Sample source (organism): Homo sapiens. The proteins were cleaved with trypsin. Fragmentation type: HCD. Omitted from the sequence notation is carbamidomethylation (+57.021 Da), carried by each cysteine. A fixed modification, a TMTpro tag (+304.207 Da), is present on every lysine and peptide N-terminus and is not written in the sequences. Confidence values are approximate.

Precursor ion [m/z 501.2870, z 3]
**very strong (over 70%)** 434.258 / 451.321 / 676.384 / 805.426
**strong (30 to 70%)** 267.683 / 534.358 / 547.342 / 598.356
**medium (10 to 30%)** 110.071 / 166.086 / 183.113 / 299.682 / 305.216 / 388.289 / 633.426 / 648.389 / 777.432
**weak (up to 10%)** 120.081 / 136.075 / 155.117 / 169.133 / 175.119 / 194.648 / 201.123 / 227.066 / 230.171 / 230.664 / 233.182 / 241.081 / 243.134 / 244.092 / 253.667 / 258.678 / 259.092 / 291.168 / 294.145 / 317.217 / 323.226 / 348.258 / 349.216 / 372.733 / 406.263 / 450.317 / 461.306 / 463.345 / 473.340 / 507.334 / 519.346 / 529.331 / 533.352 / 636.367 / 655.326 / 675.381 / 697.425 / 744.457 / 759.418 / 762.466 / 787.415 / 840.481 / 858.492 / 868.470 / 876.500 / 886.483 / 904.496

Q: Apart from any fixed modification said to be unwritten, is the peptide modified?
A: Yes - oxidation on M6.

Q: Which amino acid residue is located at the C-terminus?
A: K = lysine.

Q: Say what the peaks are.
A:
451.321 → y1
598.356 → y2
299.682 → y2^2
697.425 → y3
349.216 → y3^2
434.258 → b1
547.342 → b2
676.384 → b3
805.426 → b4
904.496 → b5
534.358 → y2-CH4SO
267.683 → y2-CH4SO^2
291.168 → y2-NH3^2
633.426 → y3-CH4SO
317.217 → y3-CH4SO^2
762.466 → y4-CH4SO
529.331 → b2-H2O
787.415 → b4-H2O
886.483 → b5-H2O
406.263 → a1
519.346 → a2
648.389 → a3
777.432 → a4
876.500 → a5
241.081 → internal EE-H2O
243.134 → internal LE
259.092 → internal EE
305.216 → whole tag

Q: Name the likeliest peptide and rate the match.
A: ELEEVM(ox)K
Match probability: 99%

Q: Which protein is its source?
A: Splicing regulatory glutamine/lysine-rich protein 1 (SREK1, Q8WXA9), residues 158 to 164.

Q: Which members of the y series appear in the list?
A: y1, y2 and y3.